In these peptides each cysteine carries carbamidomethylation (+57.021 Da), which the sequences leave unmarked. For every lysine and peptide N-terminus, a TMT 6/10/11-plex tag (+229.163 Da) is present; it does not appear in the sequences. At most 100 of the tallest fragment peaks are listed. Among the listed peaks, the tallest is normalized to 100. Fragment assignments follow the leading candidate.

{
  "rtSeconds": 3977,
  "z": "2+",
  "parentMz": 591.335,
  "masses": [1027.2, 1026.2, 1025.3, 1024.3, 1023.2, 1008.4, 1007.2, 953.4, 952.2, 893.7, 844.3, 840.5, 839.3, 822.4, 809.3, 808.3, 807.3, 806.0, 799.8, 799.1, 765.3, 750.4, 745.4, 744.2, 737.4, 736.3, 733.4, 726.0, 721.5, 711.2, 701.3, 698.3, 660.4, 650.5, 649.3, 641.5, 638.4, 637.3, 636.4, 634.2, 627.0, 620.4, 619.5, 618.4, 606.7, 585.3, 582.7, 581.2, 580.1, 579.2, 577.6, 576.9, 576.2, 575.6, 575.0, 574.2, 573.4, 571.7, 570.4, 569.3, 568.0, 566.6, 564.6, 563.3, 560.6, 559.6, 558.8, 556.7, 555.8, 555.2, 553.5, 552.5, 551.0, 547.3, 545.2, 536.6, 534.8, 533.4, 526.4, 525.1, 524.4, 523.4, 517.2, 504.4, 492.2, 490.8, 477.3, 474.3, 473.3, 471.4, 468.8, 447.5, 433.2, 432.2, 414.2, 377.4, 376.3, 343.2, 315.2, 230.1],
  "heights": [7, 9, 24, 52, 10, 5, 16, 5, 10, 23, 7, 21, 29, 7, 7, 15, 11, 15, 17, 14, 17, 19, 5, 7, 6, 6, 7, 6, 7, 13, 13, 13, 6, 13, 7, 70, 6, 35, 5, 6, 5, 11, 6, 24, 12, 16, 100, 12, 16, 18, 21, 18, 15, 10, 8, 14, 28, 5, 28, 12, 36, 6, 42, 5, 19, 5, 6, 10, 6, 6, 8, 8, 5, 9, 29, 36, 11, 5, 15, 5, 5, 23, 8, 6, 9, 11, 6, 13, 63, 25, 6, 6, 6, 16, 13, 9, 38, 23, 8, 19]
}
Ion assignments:
* 564.6 = y4
* 839.3 = y6 +QF
* 343.2 = b1 +L
* 471.4 = b2 +Q
* 618.4 = b3 +F
* 765.3 = b4 +F
* 893.7 = b5 +Q
* 547.3 = y4-NH3
* 822.4 = y6-NH3
* 315.2 = a1
* 582.7 = precursor-H2O^2+
* 619.5 = b3 isotope
Possible sequences:
1. LQFFQNR, probability 0.98
Formula: C52[13C]4H85N14[15N]O13
Calculated mass: 1180.6556 Da
Matched intensity: 20%
Cleavages seen: 5 of 6
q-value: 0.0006
Measured neutral mass: 1180.655 Da

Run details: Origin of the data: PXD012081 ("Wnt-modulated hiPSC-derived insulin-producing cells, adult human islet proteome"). Taxonomy: Homo sapiens. Recorded for this sample: run type: fraction series; material: hiPSC-derived pancreatic endocrine cells and adult pancreatic islets (mixed in TMT pool); extract: basic pH reversed-phase peptide fraction. The sample was digested using trypsin. The instrument in this experiment was Orbitrap Fusion; ions were fragmented by CID. Fragments were measured at unit resolution, so match them within 0.5 m/z.